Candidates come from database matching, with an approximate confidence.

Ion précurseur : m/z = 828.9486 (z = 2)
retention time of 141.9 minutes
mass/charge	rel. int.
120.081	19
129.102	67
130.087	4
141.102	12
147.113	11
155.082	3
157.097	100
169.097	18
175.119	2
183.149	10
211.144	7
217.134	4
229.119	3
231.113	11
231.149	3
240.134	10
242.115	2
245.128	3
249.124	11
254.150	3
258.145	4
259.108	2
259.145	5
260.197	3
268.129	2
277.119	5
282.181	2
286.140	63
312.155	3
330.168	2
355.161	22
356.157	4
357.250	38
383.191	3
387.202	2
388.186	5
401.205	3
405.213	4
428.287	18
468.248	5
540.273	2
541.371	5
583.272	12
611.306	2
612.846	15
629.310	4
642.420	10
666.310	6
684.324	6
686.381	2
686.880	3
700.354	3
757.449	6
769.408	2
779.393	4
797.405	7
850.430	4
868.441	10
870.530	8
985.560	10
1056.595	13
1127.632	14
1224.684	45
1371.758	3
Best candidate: GVEFPAADLDTLAPIK
How sure: secure, 99%
Close rivals: none close
Molecular formula: C76H121N17O24
Calculated mass: 1655.8770 Da
Explained intensity: 86%
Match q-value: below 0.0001
Taxon: Caenorhabditis elegans
Neutral mass: 1655.883 Da
Residues the ladder does not order: G1-V2
Peaks accounted for: b2 157.10, a2 129.10, b3 286.14, y12 1224.68, y3 357.25, internal PAAD 355.16, F immonium 120.08, y4 428.29, internal PA 169.10, y12++ 612.85, y11 1127.63, y10 1056.60, internal PA-CO 141.10, internal PAADLD 583.27, internal EF-CO 249.12, y1 147.11, y9 985.56, y6 642.42, internal PAA 240.13, internal PI-CO 183.15, y8 870.53, internal PI 211.14, y7 757.45, internal PAADL 468.25, internal EF 277.12, y5 541.37, a3 258.15, y1-NH3 130.09, internal FP-CO 217.13, internal FP 245.13, y2 260.20, y13 1371.76, internal VE 229.12, y13++ isotope 686.88, internal LDT-H2O 312.16, internal DTLA 401.21, internal LAP 282.18, internal LDT 330.17, internal FPAA 387.20, y13++ 686.38, b3-H2O 268.13, internal EF-H2O 259.11

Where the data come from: Organisms in this study: Caenorhabditis elegans and Homo sapiens. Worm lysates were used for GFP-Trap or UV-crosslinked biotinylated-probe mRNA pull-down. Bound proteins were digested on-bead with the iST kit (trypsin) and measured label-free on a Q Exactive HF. The peptides come from proteins digested with trypsin. Mass spectrometer: Q Exactive HF. Fragmentation method: HCD.